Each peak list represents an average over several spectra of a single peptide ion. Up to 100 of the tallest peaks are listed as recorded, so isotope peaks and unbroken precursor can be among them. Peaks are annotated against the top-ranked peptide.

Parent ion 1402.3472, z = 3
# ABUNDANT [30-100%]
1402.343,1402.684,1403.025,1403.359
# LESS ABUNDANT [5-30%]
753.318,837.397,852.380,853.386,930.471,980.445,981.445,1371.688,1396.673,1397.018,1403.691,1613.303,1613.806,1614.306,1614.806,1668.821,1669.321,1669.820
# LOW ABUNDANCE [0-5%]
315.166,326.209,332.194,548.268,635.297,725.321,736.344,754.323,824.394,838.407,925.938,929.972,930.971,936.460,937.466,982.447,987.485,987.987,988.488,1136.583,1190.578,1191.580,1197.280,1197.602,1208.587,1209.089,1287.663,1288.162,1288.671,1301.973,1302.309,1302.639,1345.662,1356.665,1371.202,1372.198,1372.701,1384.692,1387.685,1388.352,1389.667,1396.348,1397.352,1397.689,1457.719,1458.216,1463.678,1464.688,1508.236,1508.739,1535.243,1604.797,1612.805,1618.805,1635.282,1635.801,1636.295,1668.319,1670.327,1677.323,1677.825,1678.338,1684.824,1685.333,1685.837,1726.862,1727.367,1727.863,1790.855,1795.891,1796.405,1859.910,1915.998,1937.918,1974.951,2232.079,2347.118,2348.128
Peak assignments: y3+ +QGK 332.194; y5+ +SE 548.268; y6+ +S 635.297; y7+ +T 736.344; y8+ +T 837.397; y9+ +V 936.460; y11+ +TV 1136.583; y13+ +GY 1356.665; y17++ 929.972; y18++ +D 987.485; y22++ 1208.587; y25++ +NIV 1371.688; y27++ +GD 1457.719; y28++ +T 1508.236; y30++ +PI 1613.303; y31++ +Q 1677.323; y32++ +V 1726.862; y34++ +EH 1859.910; y37+++ +GGA 1301.973; b8+ 753.318; b9+ +V 852.380; b10+ +Q 980.445; b12+ +PI 1190.578; b15+ +TGD 1463.678; b22+ 2232.079; b23+ +D 2347.118; b26++ +FRQ 1389.667; b29++ +AGY 1535.243; b31++ +TV 1635.282; b32++ +V 1684.824; y3-NH3+ 315.166; y30-NH3++ 1604.797; y31-H2O++ 1668.319; y31-NH3++ 1668.821; a8+ 725.321; a9+ 824.394; prec-H2O+++ 1396.348; prec-NH3+++ 1396.673; prec+++ 1402.343; b8+ iso1 754.323; y8+ iso1 838.407; b9+ iso1 853.386; y17++ iso1 930.471; y17++ iso2 930.971; y9+ iso1 937.466; b10+ iso1 981.445; b10+ iso2 982.447; y18++ iso1 987.987; y18++ iso2 988.488; b12+ iso1 1191.580; y22++ iso1 1209.089; y37+++ iso1 1302.309; y37+++ iso2 1302.639; y25++ iso1 1372.198; y25++ iso2 1372.701; prec-NH3+++ iso1 1397.018; prec-NH3+++ iso2 1397.352; prec-NH3+++ iso3 1397.689; prec+++ iso1 1402.684; prec+++ iso2 1403.025; prec+++ iso3 1403.359; y27++ iso1 1458.216; b15+ iso1 1464.688; y28++ iso1 1508.739; y30++ iso1 1613.806; y30++ iso2 1614.306; y30++ iso3 1614.806; b31++ iso1 1635.801; b31++ iso2 1636.295; y31-NH3++ iso1 1669.321; y31-NH3++ iso2 1669.820; y31-NH3++ iso3 1670.327; y31++ iso1 1677.825; y31++ iso2 1678.338; b32++ iso1 1685.333; b32++ iso2 1685.837; y32++ iso1 1727.367; y32++ iso2 1727.863; b23+ iso1 2348.128
Rank 1: TAEGGAEHVQPITGDNIVN(deam)VLDDFRQAGYTVVTTSSEQGK
Confidence in the match: 85%
Other candidates: TAEGGAEHVQPITGDN(deam)IVNVLDDFRQAGYTVVTTSSEQGK, 15%
The site of the modification is ambiguous.
Modifications: deamidation on N19
Order taken from the database: T1-E3, G4-A6, E7-H8, P11-I12, G14-D15, N16-V18, N19-D22, F24-Q26, G28-Y29, T30-V31, S36-E37, Q38-K40

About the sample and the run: organism=Escherichia coli. The fragments were produced by HCD.